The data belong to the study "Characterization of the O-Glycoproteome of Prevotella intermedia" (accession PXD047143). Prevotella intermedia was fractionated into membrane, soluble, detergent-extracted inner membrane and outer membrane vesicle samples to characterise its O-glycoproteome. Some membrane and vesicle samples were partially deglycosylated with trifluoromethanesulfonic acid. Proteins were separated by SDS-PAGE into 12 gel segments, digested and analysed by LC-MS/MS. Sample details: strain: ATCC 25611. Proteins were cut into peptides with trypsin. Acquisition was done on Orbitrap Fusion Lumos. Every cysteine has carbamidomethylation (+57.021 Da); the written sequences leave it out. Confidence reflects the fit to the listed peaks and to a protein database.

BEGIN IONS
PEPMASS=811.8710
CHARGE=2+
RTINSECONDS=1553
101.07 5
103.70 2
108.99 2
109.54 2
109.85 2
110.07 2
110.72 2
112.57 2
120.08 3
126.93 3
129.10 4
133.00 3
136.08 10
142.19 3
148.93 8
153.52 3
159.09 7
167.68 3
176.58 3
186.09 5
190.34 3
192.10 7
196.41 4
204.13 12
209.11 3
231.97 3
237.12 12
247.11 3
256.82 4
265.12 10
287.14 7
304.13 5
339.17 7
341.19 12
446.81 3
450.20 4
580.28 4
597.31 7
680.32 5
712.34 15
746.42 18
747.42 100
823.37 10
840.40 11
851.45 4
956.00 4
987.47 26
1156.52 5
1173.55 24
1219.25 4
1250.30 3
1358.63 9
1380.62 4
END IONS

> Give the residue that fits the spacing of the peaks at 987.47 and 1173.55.
The difference is 186.08, which corresponds to tryptophan (W), residue mass 186.08.

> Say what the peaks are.
y2 +GK 204.13, y3 +H 341.19, y5 +QQ 597.31, y6 +D 712.34, y7 +Q 840.40, y8 +F 987.47, y9 +W 1173.55, y11 +GQ 1358.63, b2 +YT 265.12, b4 +GQ 450.20, y1-H2O 129.10, y5-NH3 580.28, y7-NH3 823.37, y9-NH3 1156.52, b2-H2O 247.11, b3-H2O 304.13, a2 237.12, int GQ 186.09, int TGQ 287.14, imm. Q 101.07, imm. H 110.07, imm. F 120.08, imm. Y 136.08, imm. W 159.09

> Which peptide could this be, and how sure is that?
YTGQWFQDQQHGK [almost certain]

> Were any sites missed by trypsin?
Zero missed sites.

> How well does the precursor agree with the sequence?
The theoretical value, m/z 811.8710, yields a relative error of +0.1 ppm.

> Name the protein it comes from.
Phosphatidylinositol-4-phosphate 5-kinase (PIOMA14_I_0360, A0A0S3UH70), residues 83 to 95; it is shared, with other genes numbering 13.

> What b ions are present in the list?
b2 and b4.